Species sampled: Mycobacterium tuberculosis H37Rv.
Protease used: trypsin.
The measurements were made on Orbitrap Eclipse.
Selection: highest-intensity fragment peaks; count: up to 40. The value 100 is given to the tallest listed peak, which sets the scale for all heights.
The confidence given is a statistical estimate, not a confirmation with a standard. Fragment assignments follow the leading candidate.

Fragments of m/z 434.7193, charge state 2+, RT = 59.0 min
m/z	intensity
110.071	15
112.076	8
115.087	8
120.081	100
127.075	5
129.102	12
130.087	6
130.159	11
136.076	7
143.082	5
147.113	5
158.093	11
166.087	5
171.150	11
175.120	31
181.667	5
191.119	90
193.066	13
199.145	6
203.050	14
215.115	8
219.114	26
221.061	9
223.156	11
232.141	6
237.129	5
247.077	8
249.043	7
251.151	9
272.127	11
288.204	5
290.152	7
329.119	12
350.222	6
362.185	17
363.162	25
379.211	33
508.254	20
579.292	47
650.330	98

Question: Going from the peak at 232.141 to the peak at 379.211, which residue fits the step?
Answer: A difference of 147.070 is observed; it matches phenylalanine (F), residue mass 147.068.

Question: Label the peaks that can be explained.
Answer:
175.120,y1 +R
232.141,y2 +G
379.211,y3 +F
508.254,y4 +E
579.292,y5 +A
650.330,y6 +A
219.114,b2 +AF
290.152,b3 +A
158.093,y1-NH3
215.115,y2-NH3
362.185,y3-NH3
191.119,a2
115.087,int AA-CO
143.082,int AA
272.127,int AAE
120.081,imm F

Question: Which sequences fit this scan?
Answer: AFAAEFGR
Certainty: almost certain, 99%
Other possibilities: none found

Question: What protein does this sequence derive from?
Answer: UDP-N-acetylmuramate--L-alanine ligase (murC, P9WJL7), residues 392 to 399.